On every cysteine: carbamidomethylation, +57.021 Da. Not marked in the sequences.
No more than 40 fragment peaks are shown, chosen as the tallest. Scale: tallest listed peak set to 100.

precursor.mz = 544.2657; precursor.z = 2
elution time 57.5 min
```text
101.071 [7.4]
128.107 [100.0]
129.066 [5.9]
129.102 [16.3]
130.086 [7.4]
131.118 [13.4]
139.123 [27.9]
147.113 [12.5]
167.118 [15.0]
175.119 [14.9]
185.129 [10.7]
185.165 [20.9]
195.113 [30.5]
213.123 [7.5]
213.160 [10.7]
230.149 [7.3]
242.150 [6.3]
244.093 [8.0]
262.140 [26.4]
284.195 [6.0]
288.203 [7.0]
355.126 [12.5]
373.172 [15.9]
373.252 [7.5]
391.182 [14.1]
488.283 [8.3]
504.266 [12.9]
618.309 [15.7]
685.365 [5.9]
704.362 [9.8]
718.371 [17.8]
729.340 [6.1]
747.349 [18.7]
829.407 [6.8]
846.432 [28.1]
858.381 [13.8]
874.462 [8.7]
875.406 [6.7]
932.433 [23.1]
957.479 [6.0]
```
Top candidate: [+42.0106]-LGQENLEDK (99%)
Calculated monoisotopic mass: 1086.5193 Da; Error: -2.3 ppm; Protein: Xanthine dehydrogenase/oxidase (XDH, P47989)
Peaks accounted for: 101.071 = Q immonium, 128.107 = a1, 129.102 = y1-H2O, 130.086 = y1-NH3, 147.113 = y1, 185.129 = a2, 195.113 = b2-H2O, 213.123 = b2, 244.093 = int. EN, 262.140 = y2, 373.172 = y3-H2O, 391.182 = y3, 504.266 = y4, 618.309 = y5, 729.340 = y6-H2O, 747.349 = y6, 858.381 = y7-NH3, 875.406 = y7, 932.433 = y8

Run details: Source species: Homo sapiens. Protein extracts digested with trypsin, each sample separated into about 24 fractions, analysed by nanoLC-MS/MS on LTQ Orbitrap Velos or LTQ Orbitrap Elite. For digestion, trypsin was used. Ion dissociation was performed by HCD.